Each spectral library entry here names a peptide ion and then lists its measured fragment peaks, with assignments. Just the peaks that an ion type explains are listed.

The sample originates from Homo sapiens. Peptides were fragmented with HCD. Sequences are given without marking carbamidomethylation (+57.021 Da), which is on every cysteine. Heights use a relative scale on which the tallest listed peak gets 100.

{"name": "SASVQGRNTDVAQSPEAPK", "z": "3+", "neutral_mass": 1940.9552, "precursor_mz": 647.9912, "data": [[101.071, 15, "Q immonium"], [129.102, 34, "y1-H2O"], [130.086, 9, "y1-NH3"], [131.082, 77, "a2"], [147.113, 22, "y1"], [159.077, 58, "b2"], [159.113, 21, "SV-CO internal"], [187.108, 14, "SV internal"], [200.103, 8, "AQ internal"], [201.088, 6, "EA internal"], [226.155, 17, "y2-H2O"], [227.102, 8, "PE internal"], [228.098, 40, "b3-H2O"], [244.166, 100, "y2"], [246.108, 31, "b3"], [271.153, 7, "y5 2+"], [298.139, 16, "PEA internal"], [299.171, 12, "VAQ internal"], [315.202, 27, "y3"], [327.166, 23, "b4-H2O"], [369.692, 9, "y7-H2O 2+"], [385.172, 5, "SPEA internal"], [499.735, 10, "b10-H2O 2+"], [508.740, 17, "b10 2+"], [513.232, 10, "b6-NH3"], [541.299, 46, "y5"], [628.330, 49, "y6"], [735.371, 37, "y14 2+"], [738.377, 7, "y7-H2O"], [739.361, 16, "y7-NH3"], [756.389, 33, "y7"], [790.392, 11, "y15-H2O 2+"], [790.891, 13, "y15-NH3 2+"], [799.401, 50, "y15 2+"], [827.426, 48, "y8"], [848.935, 18, "y16 2+"], [892.451, 52, "y17 2+"], [926.494, 15, "y9"], [1016.475, 41, "b10"], [1115.544, 11, "b11"], [1186.578, 10, "b12"]]}
Probability correct: 99%